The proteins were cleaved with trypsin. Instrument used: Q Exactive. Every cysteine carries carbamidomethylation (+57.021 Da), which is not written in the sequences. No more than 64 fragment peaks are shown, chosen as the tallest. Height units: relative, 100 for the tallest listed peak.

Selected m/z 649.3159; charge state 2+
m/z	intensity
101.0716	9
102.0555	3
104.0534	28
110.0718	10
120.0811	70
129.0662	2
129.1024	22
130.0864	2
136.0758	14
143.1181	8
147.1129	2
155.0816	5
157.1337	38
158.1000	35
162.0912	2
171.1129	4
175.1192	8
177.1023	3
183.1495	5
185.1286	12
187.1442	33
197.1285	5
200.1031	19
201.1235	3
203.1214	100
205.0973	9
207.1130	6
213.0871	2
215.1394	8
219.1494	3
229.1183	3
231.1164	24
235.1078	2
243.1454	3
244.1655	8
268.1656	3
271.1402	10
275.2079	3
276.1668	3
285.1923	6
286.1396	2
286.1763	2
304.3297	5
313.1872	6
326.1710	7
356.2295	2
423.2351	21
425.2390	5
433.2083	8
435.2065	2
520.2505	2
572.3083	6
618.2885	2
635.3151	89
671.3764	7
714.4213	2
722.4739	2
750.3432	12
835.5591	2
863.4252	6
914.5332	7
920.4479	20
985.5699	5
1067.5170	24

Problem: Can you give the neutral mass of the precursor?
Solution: Result 1296.617 Da; calc: (m/z − 1.00728) × 2.

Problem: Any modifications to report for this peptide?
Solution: No, none to report.

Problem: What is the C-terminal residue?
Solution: Arginine, R.

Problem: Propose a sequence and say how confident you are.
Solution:
1. MVFGIDPDFTR (99%)

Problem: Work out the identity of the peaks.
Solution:
imm M: 104.0534
imm F: 120.0811
internal-GI-28: 143.1181
internal-GI: 171.1129
y1: 175.1192
internal-FG-28: 177.1023
internal-ID-28: 201.1235
a2: 203.1214
internal-FG: 205.0973
internal-DP: 213.0871
internal-ID: 229.1183
b2: 231.1164
y2: 276.1668
internal-GID: 286.1396
internal-IDP: 326.1710
y3: 423.2351
internal-FGID: 433.2083
b4: 435.2065
y4-18: 520.2505
y5-17: 618.2885
y5: 635.3151
y6: 750.3432
y7: 863.4252
y8: 920.4479
y9: 1067.5170
Looks chimeric with: AGAIAPIDVFVPK, charge 2, m/z 649.38; its peaks: b2 129.0662, y1 147.1129, b3 200.1031, y2 244.1655, b4 313.1872, y8 914.5332, y9 985.5699